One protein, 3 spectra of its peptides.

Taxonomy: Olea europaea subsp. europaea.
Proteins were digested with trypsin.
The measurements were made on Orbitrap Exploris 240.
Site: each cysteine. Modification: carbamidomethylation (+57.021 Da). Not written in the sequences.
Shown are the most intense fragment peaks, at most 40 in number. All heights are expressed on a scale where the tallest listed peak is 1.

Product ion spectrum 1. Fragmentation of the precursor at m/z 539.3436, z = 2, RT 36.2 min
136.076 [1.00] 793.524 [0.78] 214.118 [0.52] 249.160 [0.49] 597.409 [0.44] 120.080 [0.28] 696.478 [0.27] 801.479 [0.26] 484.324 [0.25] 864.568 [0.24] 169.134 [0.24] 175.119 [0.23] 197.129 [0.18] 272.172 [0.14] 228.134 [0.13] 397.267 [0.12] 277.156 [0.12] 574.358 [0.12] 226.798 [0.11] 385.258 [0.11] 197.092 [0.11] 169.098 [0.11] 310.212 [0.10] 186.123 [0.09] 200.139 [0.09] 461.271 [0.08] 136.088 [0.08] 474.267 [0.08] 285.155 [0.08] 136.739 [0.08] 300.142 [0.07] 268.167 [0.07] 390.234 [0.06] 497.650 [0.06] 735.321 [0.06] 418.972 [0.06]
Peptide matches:
1. VNAPVIVIPR: 99%
What each peak is:
169.10: int. AP
169.13: int. PV-CO
175.12: y1
186.12: a2
197.09: b2-NH3
197.13: int. PV
214.12: b2
268.17: int. APV
272.17: y2
285.16: b3
310.21: int. PVI
385.26: y3
397.27: y7(2+)
484.32: y4
597.41: y5
696.48: y6
793.52: y7
864.57: y8

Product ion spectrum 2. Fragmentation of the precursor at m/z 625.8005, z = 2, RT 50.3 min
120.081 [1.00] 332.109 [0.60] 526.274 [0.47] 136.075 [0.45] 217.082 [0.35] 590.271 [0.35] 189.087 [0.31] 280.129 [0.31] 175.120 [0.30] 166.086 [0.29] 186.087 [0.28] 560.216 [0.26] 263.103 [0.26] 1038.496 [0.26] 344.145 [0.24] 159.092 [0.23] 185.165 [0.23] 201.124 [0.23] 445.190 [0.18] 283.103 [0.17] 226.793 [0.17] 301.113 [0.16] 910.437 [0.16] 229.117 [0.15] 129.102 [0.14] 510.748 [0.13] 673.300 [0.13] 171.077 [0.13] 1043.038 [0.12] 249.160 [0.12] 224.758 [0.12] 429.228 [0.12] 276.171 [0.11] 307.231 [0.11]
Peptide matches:
1. SEDIDIIGQNF: 99%
What each peak is:
120.08: Imm-F
166.09: y1
186.09: int. GQ
189.09: a2
201.12: int. DI-CO
217.08: b2
229.12: int. DI
263.10: y2-NH3
280.13: y2
332.11: b3
344.15: int. DID
445.19: b4
560.22: b5
673.30: b6

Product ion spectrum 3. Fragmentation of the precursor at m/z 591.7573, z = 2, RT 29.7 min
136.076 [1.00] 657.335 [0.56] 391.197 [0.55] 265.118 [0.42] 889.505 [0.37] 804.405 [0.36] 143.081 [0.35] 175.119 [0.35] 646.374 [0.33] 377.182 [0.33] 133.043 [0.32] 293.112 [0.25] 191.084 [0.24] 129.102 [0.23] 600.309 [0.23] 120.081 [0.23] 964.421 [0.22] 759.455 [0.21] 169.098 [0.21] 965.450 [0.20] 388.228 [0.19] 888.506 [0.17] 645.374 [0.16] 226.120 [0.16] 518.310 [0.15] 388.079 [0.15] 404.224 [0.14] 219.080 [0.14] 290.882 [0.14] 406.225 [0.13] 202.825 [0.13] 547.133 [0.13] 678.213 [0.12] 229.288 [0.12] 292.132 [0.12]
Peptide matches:
1. SMCFGPDGVGR: 99%
What each peak is:
120.08: Imm-F
133.04: Imm-C(cam)
175.12: y1
191.08: a2
219.08: b2
388.23: y4
600.31: y6
657.34: y7
804.41: y8
964.42: y9

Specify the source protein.
Aspartyl protease family 1-like (OLEA9_A018714, A0A8S0UXH0).

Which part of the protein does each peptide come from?
SMCFGPDGVGR (264-274), VNAPVIVIPR (389-398), SEDIDIIGQNF (411-421).

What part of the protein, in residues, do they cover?
6%, that is 32 of 531 residues.